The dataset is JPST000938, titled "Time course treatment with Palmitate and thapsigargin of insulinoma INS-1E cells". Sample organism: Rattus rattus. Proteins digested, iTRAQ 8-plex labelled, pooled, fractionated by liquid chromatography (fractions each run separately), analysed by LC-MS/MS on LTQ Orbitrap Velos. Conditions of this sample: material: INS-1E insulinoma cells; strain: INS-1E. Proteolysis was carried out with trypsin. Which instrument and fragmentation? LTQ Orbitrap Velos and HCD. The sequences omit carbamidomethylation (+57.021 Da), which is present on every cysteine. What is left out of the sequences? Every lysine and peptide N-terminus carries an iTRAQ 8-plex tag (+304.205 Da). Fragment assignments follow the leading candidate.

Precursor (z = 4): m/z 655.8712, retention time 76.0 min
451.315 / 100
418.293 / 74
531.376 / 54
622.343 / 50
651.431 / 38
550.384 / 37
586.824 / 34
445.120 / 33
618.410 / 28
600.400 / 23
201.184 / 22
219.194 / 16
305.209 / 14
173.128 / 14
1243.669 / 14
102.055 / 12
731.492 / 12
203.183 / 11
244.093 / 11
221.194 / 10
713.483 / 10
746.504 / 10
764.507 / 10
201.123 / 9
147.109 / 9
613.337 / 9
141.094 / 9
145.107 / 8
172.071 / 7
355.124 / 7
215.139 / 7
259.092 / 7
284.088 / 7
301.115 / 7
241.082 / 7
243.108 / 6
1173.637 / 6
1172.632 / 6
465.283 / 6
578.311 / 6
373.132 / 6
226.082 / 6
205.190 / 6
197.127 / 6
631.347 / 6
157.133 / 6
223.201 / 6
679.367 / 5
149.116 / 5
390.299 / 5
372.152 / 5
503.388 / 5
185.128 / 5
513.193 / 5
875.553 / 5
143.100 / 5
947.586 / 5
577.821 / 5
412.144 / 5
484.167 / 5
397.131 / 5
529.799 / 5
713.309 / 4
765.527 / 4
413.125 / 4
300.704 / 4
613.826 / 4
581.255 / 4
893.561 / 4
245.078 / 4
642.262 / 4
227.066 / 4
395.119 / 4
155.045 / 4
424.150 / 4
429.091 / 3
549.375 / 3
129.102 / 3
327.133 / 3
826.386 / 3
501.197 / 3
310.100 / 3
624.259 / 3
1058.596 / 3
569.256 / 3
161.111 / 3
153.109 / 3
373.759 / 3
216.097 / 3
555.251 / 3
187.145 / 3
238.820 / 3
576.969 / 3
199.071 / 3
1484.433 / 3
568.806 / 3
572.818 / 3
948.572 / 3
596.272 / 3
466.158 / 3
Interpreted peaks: no assignments
Peptide: no peptide assigned
Neutral mass: 2619.456 Da